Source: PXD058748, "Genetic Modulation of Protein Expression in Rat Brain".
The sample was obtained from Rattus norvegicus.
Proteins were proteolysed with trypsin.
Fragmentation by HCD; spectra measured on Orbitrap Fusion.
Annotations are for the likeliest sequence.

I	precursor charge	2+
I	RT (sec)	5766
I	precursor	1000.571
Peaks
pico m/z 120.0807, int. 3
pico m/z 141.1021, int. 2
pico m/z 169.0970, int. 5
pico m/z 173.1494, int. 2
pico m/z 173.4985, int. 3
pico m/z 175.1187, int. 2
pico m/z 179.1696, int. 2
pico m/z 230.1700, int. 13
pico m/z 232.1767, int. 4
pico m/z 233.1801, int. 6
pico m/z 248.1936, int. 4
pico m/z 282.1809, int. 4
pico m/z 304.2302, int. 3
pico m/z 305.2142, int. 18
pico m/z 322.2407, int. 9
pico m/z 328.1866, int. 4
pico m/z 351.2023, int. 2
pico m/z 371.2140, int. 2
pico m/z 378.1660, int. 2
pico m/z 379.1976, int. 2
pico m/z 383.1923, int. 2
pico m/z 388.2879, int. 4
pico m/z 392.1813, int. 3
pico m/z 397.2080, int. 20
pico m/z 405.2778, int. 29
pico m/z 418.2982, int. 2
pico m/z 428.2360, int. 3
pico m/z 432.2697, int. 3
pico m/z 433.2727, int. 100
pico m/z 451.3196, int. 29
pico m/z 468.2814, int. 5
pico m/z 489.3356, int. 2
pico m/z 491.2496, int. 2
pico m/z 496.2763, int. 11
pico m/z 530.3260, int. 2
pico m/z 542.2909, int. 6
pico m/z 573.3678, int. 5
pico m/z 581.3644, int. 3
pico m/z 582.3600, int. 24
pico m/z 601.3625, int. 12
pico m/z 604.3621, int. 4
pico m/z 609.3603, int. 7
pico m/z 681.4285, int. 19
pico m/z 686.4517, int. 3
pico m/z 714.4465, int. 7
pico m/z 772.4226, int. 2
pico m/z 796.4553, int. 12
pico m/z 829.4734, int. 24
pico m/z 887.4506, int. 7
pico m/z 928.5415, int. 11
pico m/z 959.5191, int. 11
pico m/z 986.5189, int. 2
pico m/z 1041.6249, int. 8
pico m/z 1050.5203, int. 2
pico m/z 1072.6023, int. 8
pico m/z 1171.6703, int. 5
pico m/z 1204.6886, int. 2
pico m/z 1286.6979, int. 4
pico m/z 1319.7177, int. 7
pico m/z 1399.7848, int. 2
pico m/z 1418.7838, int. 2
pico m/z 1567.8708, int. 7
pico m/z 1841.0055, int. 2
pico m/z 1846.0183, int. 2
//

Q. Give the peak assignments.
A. 451.3196 is y1 +K[+304.2071], 582.3600 is y2 +M, 681.4285 is y3 +V, 796.4553 is y4 +D, 959.5191 is y5 +Y, 1072.6023 is y6 +L, 1171.6703 is y7 +V, 1286.6979 is y8 +D, 1399.7848 is y9 +L, 1567.8708 is y11 +PA, 433.2727 is b1 +[+304.2071]-Q, 530.3260 is b2 +P, 601.3625 is b3 +A, 714.4465 is b4 +L, 829.4734 is b5 +D, 928.5415 is b6 +V, 1041.6249 is b7 +L, 1204.6886 is b8 +Y, 1319.7177 is b9 +D, 1418.7838 is b10 +V, 405.2778 is a1, 573.3678 is a3, 686.4517 is a4, 141.1021 is int. PA-CO, 169.0970 is int. PA, 282.1809 is int. PAL, 328.1866 is int. LDV, 378.1660 is int. YDV, 392.1813 is int. LYD, 397.2080 is int. PALD, 491.2496 is int. DVLY, 496.2763 is int. PALDV, 609.3603 is int. PALDVL, 305.2142 is tag ion

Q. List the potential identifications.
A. [+304.2071]-QPALDVLYDVMK[+304.2071], 99%

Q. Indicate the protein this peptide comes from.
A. Eukaryotic translation initiation factor 3 subunit A (Eif3a, Q1JU68), residues 25 to 36.